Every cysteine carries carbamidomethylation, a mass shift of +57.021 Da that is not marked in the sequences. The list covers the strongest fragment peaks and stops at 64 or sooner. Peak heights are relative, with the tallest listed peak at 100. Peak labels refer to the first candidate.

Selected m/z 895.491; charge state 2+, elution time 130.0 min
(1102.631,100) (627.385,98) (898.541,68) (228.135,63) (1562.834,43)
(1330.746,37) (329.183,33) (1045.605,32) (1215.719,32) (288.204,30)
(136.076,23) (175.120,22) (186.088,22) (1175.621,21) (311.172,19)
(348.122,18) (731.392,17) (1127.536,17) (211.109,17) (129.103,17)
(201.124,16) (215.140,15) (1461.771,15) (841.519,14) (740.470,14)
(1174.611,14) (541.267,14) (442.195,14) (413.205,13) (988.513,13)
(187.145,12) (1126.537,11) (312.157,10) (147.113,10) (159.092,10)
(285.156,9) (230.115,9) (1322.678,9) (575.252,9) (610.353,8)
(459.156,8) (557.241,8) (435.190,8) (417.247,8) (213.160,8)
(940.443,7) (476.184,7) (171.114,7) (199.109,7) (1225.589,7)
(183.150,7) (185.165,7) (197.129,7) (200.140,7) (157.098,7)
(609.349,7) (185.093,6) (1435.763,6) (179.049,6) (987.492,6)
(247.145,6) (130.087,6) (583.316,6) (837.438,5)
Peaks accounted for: 175.120 y1 +R | 288.204 y2 +I | 417.247 y3 +E | 627.385 y5 +PL | 740.470 y6 +I | 841.519 y7 +T | 898.541 y8 +G | 1045.605 y9 +F | 1102.631 y10 +G | 1215.719 y11 +L | 1330.746 y12 +D | 1461.771 y13 +M | 731.392 y13++ | 1562.834 y14 +T | 228.135 b2 +VQ | 329.183 b3 +T | 575.252 b5 +MD | 610.353 y5-NH3 | 837.438 y15-NH3++ | 211.109 b2-NH3 | 311.172 b3-H2O | 312.157 b3-NH3 | 557.241 b5-H2O | 200.140 a2 | 171.114 int(LG) | 187.145 int(TI-CO) | 197.129 int(TI-H2O) | 215.140 int(TI) | 230.115 int(QT) | 348.122 int(TMD) | 476.184 int(QTMD)
Potential peptides:
  VQTMDLGFGTIPLEIR (prob. 0.99)
Modified residues: none
Chemical formula: C80H132N20O24S
Calculated mass: 1788.9444 Da
Backbone bonds with an ion: 13 of 15

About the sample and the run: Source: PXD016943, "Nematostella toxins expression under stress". Sample source (organism): Nematostella vectensis. Sample details: material: whole polyps (3 females pooled); strain: North Carolina population; treatment: control (20 °C, normal conditions). Protein digestion was performed with trypsin. Instrument used: Q Exactive. Fragmentation used: HCD.